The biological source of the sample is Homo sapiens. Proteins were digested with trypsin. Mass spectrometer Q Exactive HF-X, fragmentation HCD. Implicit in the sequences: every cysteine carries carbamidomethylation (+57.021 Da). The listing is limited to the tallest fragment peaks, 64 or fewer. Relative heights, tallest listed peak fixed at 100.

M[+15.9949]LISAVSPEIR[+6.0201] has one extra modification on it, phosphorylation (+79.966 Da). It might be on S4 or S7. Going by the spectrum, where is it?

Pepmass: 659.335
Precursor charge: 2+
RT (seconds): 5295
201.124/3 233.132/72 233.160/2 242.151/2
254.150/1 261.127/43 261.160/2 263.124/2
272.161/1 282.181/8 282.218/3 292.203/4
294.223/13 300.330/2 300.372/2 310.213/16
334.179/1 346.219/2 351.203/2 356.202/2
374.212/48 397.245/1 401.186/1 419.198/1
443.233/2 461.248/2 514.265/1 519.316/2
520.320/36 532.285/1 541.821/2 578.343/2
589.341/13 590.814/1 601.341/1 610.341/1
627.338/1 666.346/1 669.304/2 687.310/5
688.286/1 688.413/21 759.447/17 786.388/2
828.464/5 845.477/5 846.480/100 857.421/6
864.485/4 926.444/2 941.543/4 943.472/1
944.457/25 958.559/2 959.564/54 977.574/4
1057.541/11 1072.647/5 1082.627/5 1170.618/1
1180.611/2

Localization to S7 is in line with b4 at 461.248, y6 at 786.388 and y7 at 857.421; localization to S4 is not. Site assignment: S7 (M[+15.9949]LISAVS[+79.9663]PEIR[+6.0201]).

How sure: 99%
Assigned peaks: int. IS 201.124, a2 233.132, int. ISA-H2O 254.150, b2 261.127, int. ISA 272.161, y2 294.223, b3-CH4SO 310.213, a3 346.219, b3-H2O 356.202, b3 374.212, b4-CH4SO 397.245, b4-H2O 443.233, b4 461.248, b5-H2O 514.265, y4 520.320, b5 532.285, y5-H3PO4 589.341, p-H3PO4(2+) 610.341, p-CH4SO(2+) 627.338, y5-H2O 669.304, y6-H3PO4 688.413, y7-H3PO4 759.447, y6 786.388, y8-H3PO4 846.480, y7 857.421, y8-H2O 926.444, y8 944.457, y9-H3PO4 959.564, y9 1057.541, y10-H3PO4 1072.647, y10 1170.618